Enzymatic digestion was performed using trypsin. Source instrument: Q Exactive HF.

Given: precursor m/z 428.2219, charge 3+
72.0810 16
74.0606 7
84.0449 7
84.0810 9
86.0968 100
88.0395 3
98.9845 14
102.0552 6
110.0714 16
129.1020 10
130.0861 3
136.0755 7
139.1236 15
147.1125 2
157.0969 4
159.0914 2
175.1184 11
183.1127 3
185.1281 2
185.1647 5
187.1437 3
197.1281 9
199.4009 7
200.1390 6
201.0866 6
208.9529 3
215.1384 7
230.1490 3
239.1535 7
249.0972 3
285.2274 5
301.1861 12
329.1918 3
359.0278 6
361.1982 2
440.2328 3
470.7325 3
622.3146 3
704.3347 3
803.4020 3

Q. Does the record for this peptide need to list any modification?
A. Negative.

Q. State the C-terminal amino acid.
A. R (arginine).

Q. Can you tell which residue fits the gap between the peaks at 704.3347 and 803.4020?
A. Observed difference: 99.0673. Matching residue: valine (V). Residue mass: 99.0684.

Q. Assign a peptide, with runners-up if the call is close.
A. LTQHVDDLWR (0.99)

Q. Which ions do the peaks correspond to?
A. 175.12 [y1], 361.20 [y2], 704.33 [y5], 803.40 [y6], 470.73 [y7(2+)], 215.14 [b2], 197.13 [b2-18], 187.14 [a2], 72.08 [immonium V], 74.06 [immonium T], 84.04 [immonium Q-17], 86.10 [immonium L/I], 88.04 [immonium D], 110.07 [immonium H], 159.09 [immonium W]

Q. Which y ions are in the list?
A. y1, y2, y5, y6 and y7.